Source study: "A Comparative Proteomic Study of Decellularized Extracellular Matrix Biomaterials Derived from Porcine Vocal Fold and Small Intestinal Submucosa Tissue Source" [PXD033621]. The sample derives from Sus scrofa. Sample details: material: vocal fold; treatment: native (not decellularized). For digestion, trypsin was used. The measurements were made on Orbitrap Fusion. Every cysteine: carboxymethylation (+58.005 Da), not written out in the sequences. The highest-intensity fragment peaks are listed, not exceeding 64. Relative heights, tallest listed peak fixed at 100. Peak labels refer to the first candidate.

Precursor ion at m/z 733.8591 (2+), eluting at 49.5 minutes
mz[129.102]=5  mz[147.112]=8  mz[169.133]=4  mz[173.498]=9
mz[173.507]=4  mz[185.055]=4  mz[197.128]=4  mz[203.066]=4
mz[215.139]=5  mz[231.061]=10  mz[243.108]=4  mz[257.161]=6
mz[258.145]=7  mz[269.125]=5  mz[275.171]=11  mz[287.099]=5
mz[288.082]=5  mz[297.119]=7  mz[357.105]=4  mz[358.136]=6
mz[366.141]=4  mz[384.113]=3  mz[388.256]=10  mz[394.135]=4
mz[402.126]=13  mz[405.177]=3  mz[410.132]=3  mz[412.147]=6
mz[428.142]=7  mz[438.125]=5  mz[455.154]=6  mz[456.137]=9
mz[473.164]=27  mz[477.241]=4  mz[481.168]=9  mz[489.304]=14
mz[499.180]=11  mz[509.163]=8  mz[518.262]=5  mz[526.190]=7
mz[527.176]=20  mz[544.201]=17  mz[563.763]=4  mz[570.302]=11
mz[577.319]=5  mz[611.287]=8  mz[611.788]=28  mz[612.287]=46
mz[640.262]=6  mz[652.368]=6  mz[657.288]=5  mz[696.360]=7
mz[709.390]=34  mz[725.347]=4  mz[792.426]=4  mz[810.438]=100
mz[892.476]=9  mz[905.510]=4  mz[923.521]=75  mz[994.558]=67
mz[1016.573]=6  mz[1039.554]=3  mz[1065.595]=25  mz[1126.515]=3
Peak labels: 810.438 y7 | 923.521 y8 | 994.558 y9 | 709.390 y6 | 473.164 b5 | 1065.595 y10 | 527.176 b6-NH3 | 544.201 b6 | 489.304 y4 | 402.126 b4 | 275.171 y2 | 231.061 b2 | 388.256 y3 | 456.137 b5-NH3 | 147.112 y1 | 526.190 b6-H2O | 258.145 y2-NH3 | 652.368 y5 | 640.262 b7-NH3 | 455.154 b5-H2O | 257.161 y2-H2O | 358.136 internal-DGNA | 129.102 y1-H2O | 657.288 b7 | 287.099 internal-DGN | 215.139 internal-IT | 288.082 b3 | 905.510 y8-H2O | 725.347 precursor-NH3++ | 792.426 y7-H2O | 243.108 internal-GNA | 203.066 a2 | 197.128 internal-IT-H2O | 384.113 b4-H2O
Assignment: DDGNAAITGYTIQK
Conf.: very strong
Other possibilities: -
Elemental formula: C62H99N17O24; Cleavages seen: 12 of 13; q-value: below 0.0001; Observed mass: 1465.704 Da; Residues the ladder does not order: none